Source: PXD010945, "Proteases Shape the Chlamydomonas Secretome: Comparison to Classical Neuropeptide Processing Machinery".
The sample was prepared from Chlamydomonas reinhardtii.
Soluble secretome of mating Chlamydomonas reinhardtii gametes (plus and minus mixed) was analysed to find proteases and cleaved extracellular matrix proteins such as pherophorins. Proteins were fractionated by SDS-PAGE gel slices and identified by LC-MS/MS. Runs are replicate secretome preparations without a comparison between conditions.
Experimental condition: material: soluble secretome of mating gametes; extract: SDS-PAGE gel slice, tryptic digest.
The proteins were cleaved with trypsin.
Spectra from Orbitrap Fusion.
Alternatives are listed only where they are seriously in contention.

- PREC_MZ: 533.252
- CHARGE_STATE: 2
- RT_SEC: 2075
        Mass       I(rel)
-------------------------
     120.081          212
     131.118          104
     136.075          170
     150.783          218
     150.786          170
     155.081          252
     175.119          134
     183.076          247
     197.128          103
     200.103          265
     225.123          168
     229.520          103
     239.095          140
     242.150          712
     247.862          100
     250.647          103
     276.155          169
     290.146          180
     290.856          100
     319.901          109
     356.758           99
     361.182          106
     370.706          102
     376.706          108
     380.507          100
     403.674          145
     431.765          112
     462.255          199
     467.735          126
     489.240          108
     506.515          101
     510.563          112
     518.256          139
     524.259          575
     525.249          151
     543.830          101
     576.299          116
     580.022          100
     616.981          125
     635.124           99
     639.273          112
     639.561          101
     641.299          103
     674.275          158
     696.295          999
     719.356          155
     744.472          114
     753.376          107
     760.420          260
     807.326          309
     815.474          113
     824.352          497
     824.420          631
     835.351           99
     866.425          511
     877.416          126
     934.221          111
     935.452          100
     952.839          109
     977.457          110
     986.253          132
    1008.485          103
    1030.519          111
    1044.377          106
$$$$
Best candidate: GALQGDYGER (99%)
Explained intensity: 27%
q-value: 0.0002
What each peak is: 136.075 -> Y immonium; 175.119 -> y1; 242.150 -> b3; 361.182 -> y3; 403.674 -> y7-H2O++; 639.273 -> y5; 696.295 -> y6; 807.326 -> y7-NH3; 824.352 -> y7